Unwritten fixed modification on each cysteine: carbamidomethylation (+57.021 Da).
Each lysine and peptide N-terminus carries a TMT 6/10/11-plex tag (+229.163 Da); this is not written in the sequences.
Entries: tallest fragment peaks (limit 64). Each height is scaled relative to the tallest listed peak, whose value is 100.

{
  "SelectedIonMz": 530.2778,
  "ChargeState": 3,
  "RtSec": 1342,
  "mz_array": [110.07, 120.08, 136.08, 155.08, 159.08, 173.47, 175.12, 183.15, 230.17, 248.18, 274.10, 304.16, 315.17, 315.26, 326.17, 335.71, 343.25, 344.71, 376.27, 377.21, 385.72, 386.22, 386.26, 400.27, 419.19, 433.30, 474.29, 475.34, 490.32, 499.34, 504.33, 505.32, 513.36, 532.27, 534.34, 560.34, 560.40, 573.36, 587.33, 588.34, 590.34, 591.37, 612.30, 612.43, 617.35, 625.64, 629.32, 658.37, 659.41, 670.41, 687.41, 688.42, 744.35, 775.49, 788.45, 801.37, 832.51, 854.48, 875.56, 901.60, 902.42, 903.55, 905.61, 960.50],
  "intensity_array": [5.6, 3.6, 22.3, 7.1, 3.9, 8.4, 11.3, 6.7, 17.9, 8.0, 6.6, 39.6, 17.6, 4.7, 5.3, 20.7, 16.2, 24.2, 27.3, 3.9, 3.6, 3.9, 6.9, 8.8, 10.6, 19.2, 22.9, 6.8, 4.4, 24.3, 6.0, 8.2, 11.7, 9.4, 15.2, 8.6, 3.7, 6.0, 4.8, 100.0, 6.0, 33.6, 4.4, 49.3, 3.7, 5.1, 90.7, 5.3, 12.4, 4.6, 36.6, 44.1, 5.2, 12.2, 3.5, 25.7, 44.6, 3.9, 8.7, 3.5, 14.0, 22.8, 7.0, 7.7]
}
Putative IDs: {"IMNVTGDPIDER": "99%"}
PTMs: only the fixed ones; Error: -0.9 ppm; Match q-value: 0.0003; Observed mass: 1587.812 Da; Order not shown by the fragments: none
Annotated peaks: b3 588.34; y5 629.32; y2 304.16; b4 687.41; y7 801.37; b2 474.29; cleaved tag 230.17; y5++ 315.17; b1 343.25; y8 902.42; a4 659.41; y1 175.12; y3 419.19; y4 532.27; a3 560.34; b7 960.50; internal TGD 274.10; internal DPI 326.17; y6 744.35; a1 315.26; y5-NH3 612.30; internal TG 159.08; b5 788.45

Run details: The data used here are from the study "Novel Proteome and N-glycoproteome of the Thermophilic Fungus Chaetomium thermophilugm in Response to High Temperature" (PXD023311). Source species: Thermochaetoides thermophila. Conditions of this sample: strain: CGMCC 3.17990; material: mycelium; medium: CCM medium; time: 3 days growth; temperature: 30, 50 and 55 °C mixed in one TMT set; fraction: 8. Proteins were digested with trypsin. Instrument: Q Exactive Plus (fragmentation by HCD).